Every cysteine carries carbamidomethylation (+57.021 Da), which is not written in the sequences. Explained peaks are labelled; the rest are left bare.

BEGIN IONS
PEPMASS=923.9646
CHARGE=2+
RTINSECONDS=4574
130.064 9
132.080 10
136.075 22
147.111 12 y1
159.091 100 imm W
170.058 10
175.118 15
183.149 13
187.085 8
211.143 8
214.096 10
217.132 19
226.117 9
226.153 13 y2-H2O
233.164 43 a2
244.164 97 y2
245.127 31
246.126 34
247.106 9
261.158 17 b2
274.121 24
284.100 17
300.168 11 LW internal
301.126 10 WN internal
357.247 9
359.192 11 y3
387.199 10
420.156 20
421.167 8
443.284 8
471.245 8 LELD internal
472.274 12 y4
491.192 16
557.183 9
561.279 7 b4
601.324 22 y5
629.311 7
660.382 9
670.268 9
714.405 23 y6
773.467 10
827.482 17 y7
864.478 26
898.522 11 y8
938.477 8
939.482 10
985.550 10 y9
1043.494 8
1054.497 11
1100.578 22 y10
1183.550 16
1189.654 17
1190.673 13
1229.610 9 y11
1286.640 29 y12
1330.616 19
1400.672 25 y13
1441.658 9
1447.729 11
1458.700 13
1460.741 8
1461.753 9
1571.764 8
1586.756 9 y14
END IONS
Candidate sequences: {"FLWNGEDSALLELDPK": "99%"}
Elemental formula: C85H127N19O27 | Matched intensity: 49% | Backbone bonds with an ion: 14 of 15 | Organism: Homo sapiens | Order not shown by the fragments: F1-L2

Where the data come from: The material is from Homo sapiens. Salivary proteins methanol/chloroform precipitated, FASP trypsin digestion, C18 desalting; nanoLC C18 (60 min 6-40% acetonitrile gradient) on Q Exactive Orbitrap, top-10 data-dependent acquisition, positive mode. Sample details: material: saliva. The digest was prepared with trypsin. The spectra come from Q Exactive, and fragmentation was by HCD.